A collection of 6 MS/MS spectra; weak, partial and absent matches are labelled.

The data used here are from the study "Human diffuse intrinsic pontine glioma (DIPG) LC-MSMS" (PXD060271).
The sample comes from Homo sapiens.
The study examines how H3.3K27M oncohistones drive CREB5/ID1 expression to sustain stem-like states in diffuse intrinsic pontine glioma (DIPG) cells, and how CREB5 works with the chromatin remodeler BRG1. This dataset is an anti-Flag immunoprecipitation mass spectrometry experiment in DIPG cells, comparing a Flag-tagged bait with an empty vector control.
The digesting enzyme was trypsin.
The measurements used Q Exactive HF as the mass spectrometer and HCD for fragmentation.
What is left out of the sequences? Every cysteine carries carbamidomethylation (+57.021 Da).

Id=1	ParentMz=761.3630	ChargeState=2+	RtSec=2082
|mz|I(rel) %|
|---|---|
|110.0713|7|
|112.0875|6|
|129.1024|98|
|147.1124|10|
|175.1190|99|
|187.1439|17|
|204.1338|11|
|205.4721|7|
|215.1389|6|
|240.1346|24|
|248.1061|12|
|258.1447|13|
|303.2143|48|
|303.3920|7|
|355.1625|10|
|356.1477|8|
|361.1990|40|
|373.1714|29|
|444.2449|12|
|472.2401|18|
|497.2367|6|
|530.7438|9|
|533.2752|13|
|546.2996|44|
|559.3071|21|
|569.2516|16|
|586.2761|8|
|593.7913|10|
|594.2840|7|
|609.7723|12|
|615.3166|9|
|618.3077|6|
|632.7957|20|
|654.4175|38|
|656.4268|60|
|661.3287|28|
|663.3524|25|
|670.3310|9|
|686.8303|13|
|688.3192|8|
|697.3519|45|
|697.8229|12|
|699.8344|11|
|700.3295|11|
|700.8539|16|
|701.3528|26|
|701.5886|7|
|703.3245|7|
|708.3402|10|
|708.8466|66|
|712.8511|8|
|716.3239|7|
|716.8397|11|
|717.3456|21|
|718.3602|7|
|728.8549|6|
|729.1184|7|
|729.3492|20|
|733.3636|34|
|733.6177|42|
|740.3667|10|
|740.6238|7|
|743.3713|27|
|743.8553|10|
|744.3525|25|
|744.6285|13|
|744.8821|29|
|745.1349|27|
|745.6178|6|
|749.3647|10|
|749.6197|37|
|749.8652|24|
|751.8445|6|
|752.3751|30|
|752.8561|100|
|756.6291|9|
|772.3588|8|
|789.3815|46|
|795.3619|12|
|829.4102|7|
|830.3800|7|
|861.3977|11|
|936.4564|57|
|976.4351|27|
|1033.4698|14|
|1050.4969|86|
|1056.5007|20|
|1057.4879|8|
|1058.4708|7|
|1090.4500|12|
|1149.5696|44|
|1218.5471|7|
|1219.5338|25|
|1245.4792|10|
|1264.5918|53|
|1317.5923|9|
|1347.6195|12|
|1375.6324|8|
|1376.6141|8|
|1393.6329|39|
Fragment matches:
ion	m/z
y1	175.1190
y2	303.2143
y4	546.2996
y5	661.3287
y6	789.3815
y7	936.4564
y8	1050.4969
y9	1149.5696
y10	1264.5918
y10^2	632.7957
y11	1393.6329
b2	258.1447
b3	373.1714
b4	472.2401
b5	586.2761
b8	976.4351
b10	1219.5338
b11	1347.6195
y6-NH3	772.3588
y8-NH3	1033.4698
y11-H2O	1375.6324
y11-NH3	1376.6141
y11-H2O^2	688.3192
b2-H2O	240.1346
b3-H2O	355.1625
b3-NH3	356.1477
b5-NH3	569.2516
b6-NH3	716.3239
a4	444.2449
parent-NH3^2	752.8561
R-NH3 immonium	112.0875
First choice: KEDVNFQDNEKR (90%)
Modifications: none
Mass error: -6.9 ppm
Order not fixed by the main ion series: N9-E10

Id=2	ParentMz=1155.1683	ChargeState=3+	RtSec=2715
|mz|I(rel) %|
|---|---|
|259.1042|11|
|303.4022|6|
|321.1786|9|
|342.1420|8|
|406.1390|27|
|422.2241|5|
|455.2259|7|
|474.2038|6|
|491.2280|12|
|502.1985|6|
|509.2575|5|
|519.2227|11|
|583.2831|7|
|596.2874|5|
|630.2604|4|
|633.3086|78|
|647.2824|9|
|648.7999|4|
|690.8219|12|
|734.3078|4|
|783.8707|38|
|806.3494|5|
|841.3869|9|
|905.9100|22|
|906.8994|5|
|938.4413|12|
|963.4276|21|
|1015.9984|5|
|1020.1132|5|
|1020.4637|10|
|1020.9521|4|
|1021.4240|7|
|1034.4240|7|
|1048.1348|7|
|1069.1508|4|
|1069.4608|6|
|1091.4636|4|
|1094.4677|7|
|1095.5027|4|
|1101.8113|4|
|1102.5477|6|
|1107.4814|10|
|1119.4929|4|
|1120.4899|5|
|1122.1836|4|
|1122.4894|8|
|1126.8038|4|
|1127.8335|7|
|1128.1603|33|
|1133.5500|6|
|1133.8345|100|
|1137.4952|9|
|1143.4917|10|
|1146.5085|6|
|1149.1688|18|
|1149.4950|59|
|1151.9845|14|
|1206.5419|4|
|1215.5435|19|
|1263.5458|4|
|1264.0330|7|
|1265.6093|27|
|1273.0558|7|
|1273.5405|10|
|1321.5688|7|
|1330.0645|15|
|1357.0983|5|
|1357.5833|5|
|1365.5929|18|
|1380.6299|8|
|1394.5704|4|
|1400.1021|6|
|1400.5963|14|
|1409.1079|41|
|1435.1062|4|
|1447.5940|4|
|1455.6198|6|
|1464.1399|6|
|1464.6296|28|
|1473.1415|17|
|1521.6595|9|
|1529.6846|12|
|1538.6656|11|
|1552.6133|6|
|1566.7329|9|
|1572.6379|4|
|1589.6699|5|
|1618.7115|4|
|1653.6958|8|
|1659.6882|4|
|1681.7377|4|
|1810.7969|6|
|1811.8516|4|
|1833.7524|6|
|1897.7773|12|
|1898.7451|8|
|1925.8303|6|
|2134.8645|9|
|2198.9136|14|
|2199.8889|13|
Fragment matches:
ion	m/z
y3	321.1786
y4	422.2241
y5	509.2575
y6	596.2874
y9	841.3869
y10	938.4413
y13	1265.6093
y13^2	633.3086
y14	1380.6299
y14^2	690.8219
y16	1566.7329
y16^2	783.8707
y17	1681.7377
y18	1810.7969
y18^2	905.9100
y19	1925.8303
y19^2	963.4276
y20^2	1020.9521
y21^2	1094.4677
y23^2	1215.5435
y24^2	1273.0558
y25^2	1330.0645
y26^2	1365.5929
y27^2	1409.1079
y28^2	1473.1415
y29^2	1529.6846
b3	259.1042
b4	406.1390
b5	519.2227
b6	647.2824
b7	734.3078
b10	1034.4240
b14	1538.6656
b15	1653.6958
b17	1897.7773
b20	2198.9136
b23^2	1263.5458
b29^2	1521.6595
y23-H2O^2	1206.5419
y24-H2O^2	1264.0330
y25-NH3^2	1321.5688
y26-NH3^2	1357.0983
y27-H2O^2	1400.1021
y27-NH3^2	1400.5963
y28-H2O^2	1464.1399
y28-NH3^2	1464.6296
b4-CH4SO	342.1420
b5-CH4SO	455.2259
b5-NH3	502.1985
b6-CH4SO	583.2831
b6-NH3	630.2604
b17-CH4SO	1833.7524
a5	491.2280
parent-CH4SO^3	1133.8345
parent-H2O^3	1149.1688
parent-NH3^3	1149.4950
First choice: SGNM[Oxidation]IQSANDKNFDDEDSVDGNRPSSASSTSSK (99%)
Modifications: oxidation on M4
Mass error: +3.4 ppm
Order not fixed by the main ion series: S1-N3, K11-N12, S18-V19, G21-R23, S25-A27, S31-K33

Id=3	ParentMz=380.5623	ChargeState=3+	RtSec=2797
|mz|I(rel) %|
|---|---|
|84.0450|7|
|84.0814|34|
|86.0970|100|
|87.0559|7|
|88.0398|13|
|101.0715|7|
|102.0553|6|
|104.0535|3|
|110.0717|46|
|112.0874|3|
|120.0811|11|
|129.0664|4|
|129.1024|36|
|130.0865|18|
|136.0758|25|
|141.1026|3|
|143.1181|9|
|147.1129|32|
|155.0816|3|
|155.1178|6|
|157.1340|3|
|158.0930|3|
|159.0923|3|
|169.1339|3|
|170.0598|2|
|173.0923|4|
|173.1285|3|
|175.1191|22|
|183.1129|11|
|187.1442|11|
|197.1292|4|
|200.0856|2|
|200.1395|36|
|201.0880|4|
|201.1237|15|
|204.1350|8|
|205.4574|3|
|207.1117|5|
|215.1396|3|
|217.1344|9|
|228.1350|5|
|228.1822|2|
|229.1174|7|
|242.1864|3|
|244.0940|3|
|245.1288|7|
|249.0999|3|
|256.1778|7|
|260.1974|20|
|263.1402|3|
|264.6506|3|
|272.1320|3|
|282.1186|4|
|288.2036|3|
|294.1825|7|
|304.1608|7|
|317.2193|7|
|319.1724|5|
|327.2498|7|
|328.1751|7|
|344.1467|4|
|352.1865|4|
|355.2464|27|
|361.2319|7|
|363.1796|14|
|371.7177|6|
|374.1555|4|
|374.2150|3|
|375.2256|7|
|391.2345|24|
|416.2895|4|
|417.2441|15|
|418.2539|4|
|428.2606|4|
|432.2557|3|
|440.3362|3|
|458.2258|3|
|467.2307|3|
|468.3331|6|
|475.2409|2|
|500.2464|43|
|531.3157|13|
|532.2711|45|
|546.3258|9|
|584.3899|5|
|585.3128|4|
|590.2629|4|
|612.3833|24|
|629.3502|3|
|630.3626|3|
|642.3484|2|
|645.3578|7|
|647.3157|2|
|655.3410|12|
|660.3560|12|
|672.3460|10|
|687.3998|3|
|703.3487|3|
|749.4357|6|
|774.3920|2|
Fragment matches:
ion	m/z
y1	147.1129
y2	294.1825
y3	391.2345
y4^2	264.6506
y5	585.3128
y6	672.3460
b2	256.1778
b3	355.2464
b4	468.3331
b6	612.3833
b7	749.4357
b7^2	375.2256
y1-H2O	129.1024
y1-NH3	130.0865
b2-NH3^2	120.0811
a2	228.1822
a3	327.2498
a4	440.3362
a6	584.3899
int. SGH	282.1186
K-NH3 immonium	84.0814
L/I immonium	86.0970
H immonium	110.0717
R-NH3 immonium	112.0874
First choice: RVVLSGHPFK (99%)
Modifications: none
Mass error: +3.5 ppm
Order not fixed by the main ion series: R1-V2

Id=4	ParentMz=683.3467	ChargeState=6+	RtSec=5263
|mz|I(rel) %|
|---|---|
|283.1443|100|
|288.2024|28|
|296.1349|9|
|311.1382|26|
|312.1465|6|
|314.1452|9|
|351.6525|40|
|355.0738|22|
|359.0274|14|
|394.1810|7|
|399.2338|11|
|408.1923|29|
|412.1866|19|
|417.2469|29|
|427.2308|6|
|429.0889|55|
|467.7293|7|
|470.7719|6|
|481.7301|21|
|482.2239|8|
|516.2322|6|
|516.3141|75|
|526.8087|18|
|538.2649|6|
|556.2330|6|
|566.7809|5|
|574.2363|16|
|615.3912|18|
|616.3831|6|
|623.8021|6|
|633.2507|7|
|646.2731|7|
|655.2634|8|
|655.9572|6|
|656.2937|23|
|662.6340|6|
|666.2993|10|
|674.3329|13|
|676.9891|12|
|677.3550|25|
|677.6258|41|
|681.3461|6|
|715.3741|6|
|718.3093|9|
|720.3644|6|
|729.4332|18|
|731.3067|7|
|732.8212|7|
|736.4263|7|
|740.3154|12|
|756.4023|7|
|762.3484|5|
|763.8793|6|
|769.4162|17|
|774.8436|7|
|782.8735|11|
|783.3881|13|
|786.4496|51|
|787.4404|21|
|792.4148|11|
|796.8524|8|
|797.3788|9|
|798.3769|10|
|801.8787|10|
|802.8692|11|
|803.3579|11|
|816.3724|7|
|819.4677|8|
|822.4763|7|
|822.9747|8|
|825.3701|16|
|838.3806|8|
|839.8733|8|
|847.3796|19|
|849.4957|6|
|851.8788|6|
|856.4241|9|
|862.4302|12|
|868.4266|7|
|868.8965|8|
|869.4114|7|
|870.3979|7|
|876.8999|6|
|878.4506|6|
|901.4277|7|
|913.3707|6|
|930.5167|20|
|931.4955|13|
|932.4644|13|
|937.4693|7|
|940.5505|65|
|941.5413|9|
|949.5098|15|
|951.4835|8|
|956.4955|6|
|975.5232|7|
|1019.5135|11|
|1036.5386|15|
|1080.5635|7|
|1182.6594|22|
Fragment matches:
ion	m/z
y2	288.2024
y3	417.2469
y4	516.3141
y5	615.3912
y6	729.4332
y7	786.4496
y8	949.5098
y9	1036.5386
y18^3	720.3644
b5	574.2363
b6^2	351.6525
b7^2	408.1923
b8^2	481.7301
b9^2	538.2649
b10^2	566.7809
b11^2	623.8021
y3-H2O	399.2338
y7-NH3	769.4162
y8-H2O	931.4955
y9-NH3	1019.5135
b5-H2O	556.2330
b7-H2O	797.3788
First choice: HPDSHQLFIGNLPHEVDKSELKDFFQSYGNVVELR (90%)
Modifications: none
Mass error: +1.9 ppm
Order not fixed by the main ion series: H1-H5, L12-D17, K18-Q26, L34-R35

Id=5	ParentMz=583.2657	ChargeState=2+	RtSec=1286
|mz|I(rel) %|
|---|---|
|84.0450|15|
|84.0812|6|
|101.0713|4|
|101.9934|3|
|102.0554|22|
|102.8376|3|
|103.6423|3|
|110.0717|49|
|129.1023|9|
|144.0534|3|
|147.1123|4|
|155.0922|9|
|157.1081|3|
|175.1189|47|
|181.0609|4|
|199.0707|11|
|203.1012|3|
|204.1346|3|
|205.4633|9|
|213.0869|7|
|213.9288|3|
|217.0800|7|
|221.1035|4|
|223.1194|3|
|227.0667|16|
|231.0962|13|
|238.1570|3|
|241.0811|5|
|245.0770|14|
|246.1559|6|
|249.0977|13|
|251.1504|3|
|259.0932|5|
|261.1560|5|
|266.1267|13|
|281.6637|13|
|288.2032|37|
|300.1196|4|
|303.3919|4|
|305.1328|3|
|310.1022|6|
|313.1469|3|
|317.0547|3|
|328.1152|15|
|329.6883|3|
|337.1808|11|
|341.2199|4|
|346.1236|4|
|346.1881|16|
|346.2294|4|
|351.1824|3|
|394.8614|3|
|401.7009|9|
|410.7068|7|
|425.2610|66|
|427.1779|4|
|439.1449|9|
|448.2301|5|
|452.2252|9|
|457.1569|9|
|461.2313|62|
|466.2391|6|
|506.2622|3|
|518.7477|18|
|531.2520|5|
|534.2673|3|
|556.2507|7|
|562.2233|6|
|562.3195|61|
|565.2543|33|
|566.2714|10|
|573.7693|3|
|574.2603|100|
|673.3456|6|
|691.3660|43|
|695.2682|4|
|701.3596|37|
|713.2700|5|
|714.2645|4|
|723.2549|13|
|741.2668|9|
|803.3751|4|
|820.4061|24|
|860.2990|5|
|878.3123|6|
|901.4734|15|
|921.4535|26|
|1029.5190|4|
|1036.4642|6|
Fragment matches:
ion	m/z
y1	175.1189
y2	288.2032
y3	425.2610
y4	562.3195
y4^2	281.6637
y5	691.3660
y5^2	346.1881
y6	820.4061
y6^2	410.7068
y7	921.4535
y7^2	461.2313
y8^2	518.7477
b2	245.0770
b3	346.1236
b6	741.2668
y1-H2O	157.1081
y5-H2O	673.3456
y5-H2O^2	337.1808
y6-NH3	803.3751
y6-H2O^2	401.7009
y7-H2O^2	452.2252
b2-H2O	227.0667
b3-H2O	328.1152
b4-H2O	457.1569
b6-H2O	723.2549
a1	102.0554
a2	217.0800
a6	713.2700
parent-H2O^2	574.2603
int. TE-CO	203.1012
int. TE-H2O	213.0869
int. TE	231.0962
int. EE-H2O	241.0811
int. HL	251.1504
int. EE	259.0932
E-H2O immonium	84.0450
H immonium	110.0717
First choice: EDTEEHHLR (99%)
Modifications: none
Mass error: +0.8 ppm
Order not fixed by the main ion series: none

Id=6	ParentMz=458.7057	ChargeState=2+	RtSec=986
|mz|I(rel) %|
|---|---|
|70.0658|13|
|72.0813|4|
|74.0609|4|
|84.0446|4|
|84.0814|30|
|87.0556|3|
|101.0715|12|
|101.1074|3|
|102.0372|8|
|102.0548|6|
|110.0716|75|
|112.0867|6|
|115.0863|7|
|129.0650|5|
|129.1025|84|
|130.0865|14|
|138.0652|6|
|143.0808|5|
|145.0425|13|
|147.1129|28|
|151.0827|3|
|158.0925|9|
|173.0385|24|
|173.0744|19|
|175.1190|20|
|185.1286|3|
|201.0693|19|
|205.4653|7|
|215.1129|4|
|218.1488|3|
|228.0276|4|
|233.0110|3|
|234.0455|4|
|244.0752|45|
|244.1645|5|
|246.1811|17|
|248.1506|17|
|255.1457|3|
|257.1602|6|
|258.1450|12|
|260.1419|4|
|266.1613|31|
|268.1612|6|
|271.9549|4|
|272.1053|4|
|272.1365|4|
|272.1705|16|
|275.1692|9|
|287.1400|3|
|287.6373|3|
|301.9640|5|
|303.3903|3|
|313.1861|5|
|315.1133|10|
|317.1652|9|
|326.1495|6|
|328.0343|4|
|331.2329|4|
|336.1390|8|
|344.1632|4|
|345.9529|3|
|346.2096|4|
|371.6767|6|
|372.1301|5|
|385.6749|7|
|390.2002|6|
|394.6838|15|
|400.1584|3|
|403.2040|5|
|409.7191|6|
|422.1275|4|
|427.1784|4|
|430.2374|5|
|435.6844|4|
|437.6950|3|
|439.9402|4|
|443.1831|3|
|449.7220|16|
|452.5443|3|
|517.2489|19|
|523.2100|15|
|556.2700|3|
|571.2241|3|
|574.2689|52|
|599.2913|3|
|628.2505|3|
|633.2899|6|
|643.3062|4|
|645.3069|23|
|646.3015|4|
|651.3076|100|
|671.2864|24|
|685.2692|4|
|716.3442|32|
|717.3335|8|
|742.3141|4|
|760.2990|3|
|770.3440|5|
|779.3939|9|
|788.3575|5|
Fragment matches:
ion	m/z
y1	175.1190
y5	403.2040
y7	517.2489
y8	574.2689
y8^2	287.6373
b7	400.1584
b10	571.2241
b11	628.2505
b12	685.2692
y1-NH3	158.0925
y2-NH3	215.1129
y3-NH3	272.1365
y10-NH3	671.2864
a2	87.0556
R-NH3 immonium	112.0867
First choice: GGGGGGGGGGGGGR (60%)